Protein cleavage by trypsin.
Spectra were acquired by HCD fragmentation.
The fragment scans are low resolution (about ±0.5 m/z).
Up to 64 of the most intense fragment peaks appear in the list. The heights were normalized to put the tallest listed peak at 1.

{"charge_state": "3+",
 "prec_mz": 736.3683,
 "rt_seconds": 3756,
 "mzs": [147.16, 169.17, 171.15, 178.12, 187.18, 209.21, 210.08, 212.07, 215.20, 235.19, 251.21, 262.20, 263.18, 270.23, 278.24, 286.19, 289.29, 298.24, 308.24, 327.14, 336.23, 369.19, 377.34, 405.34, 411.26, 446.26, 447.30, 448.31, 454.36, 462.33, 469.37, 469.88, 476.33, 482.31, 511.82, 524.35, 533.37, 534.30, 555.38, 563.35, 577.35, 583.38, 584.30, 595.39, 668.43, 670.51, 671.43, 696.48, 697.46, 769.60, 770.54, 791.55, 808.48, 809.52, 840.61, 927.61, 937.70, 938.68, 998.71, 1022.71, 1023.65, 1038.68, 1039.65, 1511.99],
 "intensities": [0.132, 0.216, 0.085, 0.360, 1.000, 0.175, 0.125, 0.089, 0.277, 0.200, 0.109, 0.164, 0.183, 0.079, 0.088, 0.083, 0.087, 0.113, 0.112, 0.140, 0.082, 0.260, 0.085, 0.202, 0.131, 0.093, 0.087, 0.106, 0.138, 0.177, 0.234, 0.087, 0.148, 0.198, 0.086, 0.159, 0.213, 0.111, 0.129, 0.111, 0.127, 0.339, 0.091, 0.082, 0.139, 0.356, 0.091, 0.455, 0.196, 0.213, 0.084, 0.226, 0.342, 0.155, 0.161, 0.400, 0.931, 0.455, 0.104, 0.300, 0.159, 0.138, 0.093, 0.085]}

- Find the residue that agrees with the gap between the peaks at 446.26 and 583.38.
  The gap equals 137.12 and corresponds to histidine (H), which has a residue mass of 137.06.

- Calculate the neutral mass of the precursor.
  The calculation (m/z − 1.00728) × 3 returns 2206.083 Da.

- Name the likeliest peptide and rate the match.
  1. TLAC(+57.02)HLPNDFTPAVHASLDK: very high

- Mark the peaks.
  187.18 [a2], 937.70 [y9], 696.48 [b6], 938.68 [y9 iso1], 670.51 [y6], 583.38 [b5], 215.20 [b2], 469.37 [y9^2+], 769.60 [y7 or b14^2+], 533.37 [y5], 697.46 [b6 iso1], 462.33 [y4], 262.20 [y2], 840.61 [y8], 668.43 [a6], 454.36 [b8^2+], 1038.68 [y10], 147.16 [y1], 555.38 [a5], 446.26 [b4], 1039.65 [y10 iso1], 671.43 [y6 iso1], 584.30 [b5 iso1], 511.82 [b9^2+], 1511.99 [y14], 286.19 [b3]